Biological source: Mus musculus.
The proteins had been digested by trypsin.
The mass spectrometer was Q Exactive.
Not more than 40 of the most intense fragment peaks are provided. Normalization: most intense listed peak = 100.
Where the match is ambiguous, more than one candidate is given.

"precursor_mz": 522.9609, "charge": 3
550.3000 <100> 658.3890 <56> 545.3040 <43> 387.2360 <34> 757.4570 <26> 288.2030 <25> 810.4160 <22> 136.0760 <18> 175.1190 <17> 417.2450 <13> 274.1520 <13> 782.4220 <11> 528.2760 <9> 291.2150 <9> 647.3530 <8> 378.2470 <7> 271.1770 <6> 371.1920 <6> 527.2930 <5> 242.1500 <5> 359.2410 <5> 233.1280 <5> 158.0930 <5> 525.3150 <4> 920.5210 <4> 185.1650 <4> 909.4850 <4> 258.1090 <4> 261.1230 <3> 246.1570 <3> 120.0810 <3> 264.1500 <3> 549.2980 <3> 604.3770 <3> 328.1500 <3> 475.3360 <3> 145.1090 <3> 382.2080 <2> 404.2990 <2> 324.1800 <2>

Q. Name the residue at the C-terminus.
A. Arginine, i.e. R.

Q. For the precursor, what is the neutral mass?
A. 1565.861 Da. Working: subtract the proton mass 1.00728 from the m/z, then multiply by 3.

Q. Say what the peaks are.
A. y1 +R at 175.12; y2 +L at 288.20; y3 +E at 417.25; y4 +Q at 545.30; y5 +I at 658.39; y6 +V at 757.46; y7 +Y at 920.52; b1 +(+144.10)-E at 274.15; b2 +I at 387.24; b3 +Y at 550.30; b4 +P at 647.35; b5 +Y at 810.42; b6 +V at 909.49; y1-NH3 at 158.09; y2-NH3 at 271.18; y4-H2O at 527.29; y4-NH3 at 528.28; y4-H2O++ at 264.15; a1 at 246.16; a2 at 359.24; a5 at 782.42; YP-CO internal at 233.13; IQ internal at 242.15; QE internal at 258.11; YP internal at 261.12; IQE internal at 371.19; immonium Y at 136.08; intact tag at 145.11

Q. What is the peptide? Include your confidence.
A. (+144.10)-EIYPYVIQELR
Conf.: almost certain, 99%
Other contenders: -

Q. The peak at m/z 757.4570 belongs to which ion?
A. Peak at m/z 757.4570, assigned y6: the last 6 residues (VIQELR), charge 1+.

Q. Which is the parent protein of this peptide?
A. Cytochrome c oxidase subunit 5A, mitochondrial (Cox5a, P12787), residues 117 to 127.

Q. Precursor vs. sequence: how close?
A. Compared with the calculated m/z (522.9598), the error amounts to +2.1 ppm.